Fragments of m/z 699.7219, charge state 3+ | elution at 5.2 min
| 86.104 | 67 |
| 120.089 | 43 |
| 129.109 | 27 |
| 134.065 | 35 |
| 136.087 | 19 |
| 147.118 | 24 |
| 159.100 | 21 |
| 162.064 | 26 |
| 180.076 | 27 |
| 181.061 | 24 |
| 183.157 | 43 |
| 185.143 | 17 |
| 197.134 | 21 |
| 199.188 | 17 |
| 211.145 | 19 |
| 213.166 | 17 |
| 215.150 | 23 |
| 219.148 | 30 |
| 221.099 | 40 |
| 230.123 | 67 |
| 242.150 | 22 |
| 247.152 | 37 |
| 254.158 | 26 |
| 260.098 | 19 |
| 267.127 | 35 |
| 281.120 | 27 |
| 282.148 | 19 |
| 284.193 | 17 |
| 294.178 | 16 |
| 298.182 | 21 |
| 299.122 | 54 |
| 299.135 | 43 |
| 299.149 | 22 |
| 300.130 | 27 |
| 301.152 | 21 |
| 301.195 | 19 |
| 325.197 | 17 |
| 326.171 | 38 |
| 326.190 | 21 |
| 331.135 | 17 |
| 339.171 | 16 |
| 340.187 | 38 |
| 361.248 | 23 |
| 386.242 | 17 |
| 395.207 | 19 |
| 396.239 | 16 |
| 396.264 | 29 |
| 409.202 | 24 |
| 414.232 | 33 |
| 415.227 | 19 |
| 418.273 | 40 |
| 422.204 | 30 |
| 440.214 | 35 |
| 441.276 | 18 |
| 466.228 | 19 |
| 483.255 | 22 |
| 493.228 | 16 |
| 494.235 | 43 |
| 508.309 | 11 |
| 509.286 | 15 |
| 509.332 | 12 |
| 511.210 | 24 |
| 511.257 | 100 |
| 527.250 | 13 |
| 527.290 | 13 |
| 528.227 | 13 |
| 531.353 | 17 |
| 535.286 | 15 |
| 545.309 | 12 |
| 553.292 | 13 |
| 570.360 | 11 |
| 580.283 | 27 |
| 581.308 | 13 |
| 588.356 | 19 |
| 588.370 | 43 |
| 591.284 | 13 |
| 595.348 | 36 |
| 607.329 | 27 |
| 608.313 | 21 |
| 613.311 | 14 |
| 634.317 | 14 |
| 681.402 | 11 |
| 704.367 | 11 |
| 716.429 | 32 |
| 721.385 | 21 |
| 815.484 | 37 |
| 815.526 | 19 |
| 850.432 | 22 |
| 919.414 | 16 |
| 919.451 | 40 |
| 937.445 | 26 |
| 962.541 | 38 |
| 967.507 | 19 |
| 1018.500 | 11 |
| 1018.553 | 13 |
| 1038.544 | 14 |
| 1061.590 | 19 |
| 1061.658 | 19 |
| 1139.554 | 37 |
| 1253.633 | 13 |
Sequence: PLDNAPLESVVFVQGLGTLK
Certainty: 99%
Could also be: nothing close
Mods: none | Calculated monoisotopic mass: 2096.1518 Da | Precursor mass error: -3.8 ppm | Bond coverage: 14 of 19 | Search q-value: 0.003 | Protein: Glycine--tRNA ligase beta subunit (glyS, P56454) | Protein positions: 352-371 | Organism: Helicobacter pylori | Measured neutral mass: 2096.144 Da
Ion assignments: b2 = 211.145; b3 = 326.171; internal PLE = 340.187; y3 = 361.248; y4 = 418.273; b4-H2O = 422.204; b4 = 440.214; a5 = 483.255; b5 = 511.257; y5 = 531.353; y6-H2O = 570.360; y6 = 588.370; b6-NH3 = 591.284; b6 = 608.313; b7-NH3 = 704.367; y7 = 716.429; b7 = 721.385; y8 = 815.484; b8 = 850.432; b9-H2O = 919.451; b9 = 937.445; b10-H2O = 1018.500

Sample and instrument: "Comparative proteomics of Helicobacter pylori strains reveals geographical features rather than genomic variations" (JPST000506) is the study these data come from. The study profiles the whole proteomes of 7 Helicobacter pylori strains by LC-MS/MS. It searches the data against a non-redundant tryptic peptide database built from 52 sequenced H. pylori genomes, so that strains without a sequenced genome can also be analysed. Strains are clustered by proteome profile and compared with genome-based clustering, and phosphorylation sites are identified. Recorded for this sample: organism: Helicobacter pylori. Digest: trypsin.